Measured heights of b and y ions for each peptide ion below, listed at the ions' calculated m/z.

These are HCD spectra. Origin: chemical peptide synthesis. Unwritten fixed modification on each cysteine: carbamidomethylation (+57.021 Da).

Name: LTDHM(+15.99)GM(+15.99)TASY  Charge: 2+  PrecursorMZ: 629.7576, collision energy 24
182.081[33] = y1
215.139[4] = b2
269.113[100] = y2
340.150[8] = y3
409.662[3] = b7++
441.198[5] = y4
460.186[19] = b8++
467.225[3] = b4
495.705[34] = b9++
539.221[69] = b10++
573.216[3] = y10++
614.260[4] = b5
671.282[2] = b6
818.317[16] = b7
919.365[15] = b8
929.349[2] = y8
990.402[76] = b9
1044.376[6] = y9
1077.434[19] = b10
1145.424[2] = y10

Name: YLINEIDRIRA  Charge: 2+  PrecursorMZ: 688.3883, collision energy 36
246.156[7] = y2
277.155[100] = b2
359.240[8] = y3
372.230[13] = y6++
390.239[8] = b3
436.751[7] = y7++
493.773[8] = y8++
515.341[40] = y4
550.315[25] = y9++
606.857[15] = y10++
630.368[5] = y5
633.324[6] = b5
643.864[14] = b10++
743.452[4] = y6
861.435[5] = b7
872.495[4] = y7
986.538[11] = y8
1017.536[10] = b8
1099.622[10] = y9
1130.620[4] = b9

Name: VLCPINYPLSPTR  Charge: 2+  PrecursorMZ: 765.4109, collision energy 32
175.119[3] = y1
213.160[19] = b2
335.698[1] = y6++
373.190[17] = b3
460.251[11] = y4
470.243[2] = b4
573.336[3] = y5
579.319[13] = y10++
583.327[1] = b5
659.335[18] = y11++
670.388[68] = y6
833.452[23] = y7
860.433[1] = b7
947.495[37] = y8
1060.579[9] = y9
1157.631[100] = y10
1317.662[13] = y11

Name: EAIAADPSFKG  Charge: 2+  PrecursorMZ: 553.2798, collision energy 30
201.087[50] = b2
204.134[11] = y2
314.171[13] = b3
325.661[1] = y6++
351.203[8] = y3
385.208[4] = b4
438.235[7] = y4
453.240[8] = y9++
535.287[100] = y5
650.314[27] = y6
721.352[49] = y7
792.389[83] = y8
905.473[21] = y9
976.510[1] = y10

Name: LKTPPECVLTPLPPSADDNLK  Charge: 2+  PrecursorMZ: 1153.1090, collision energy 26
242.186[11] = b2
343.234[11] = b3
374.240[19] = y3
489.267[11] = y4
604.294[7] = y5
859.416[11] = y8
925.481[11] = b8
956.468[100] = y9
981.996[63] = y18++
1032.520[7] = y19++
1038.565[19] = b9
1139.613[33] = b10
1166.605[56] = y11
1267.653[26] = y12
1349.750[37] = b12
1380.737[15] = y13

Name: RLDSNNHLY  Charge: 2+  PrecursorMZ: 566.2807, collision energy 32
182.081[4] = y1
270.192[1] = b2
295.165[10] = y2
350.672[2] = b6++
385.219[11] = b3
419.202[100] = b7++
432.224[5] = y3
472.251[1] = b4
475.744[24] = b8++
586.294[10] = b5
700.337[99] = b6
747.342[2] = y6
837.396[29] = b7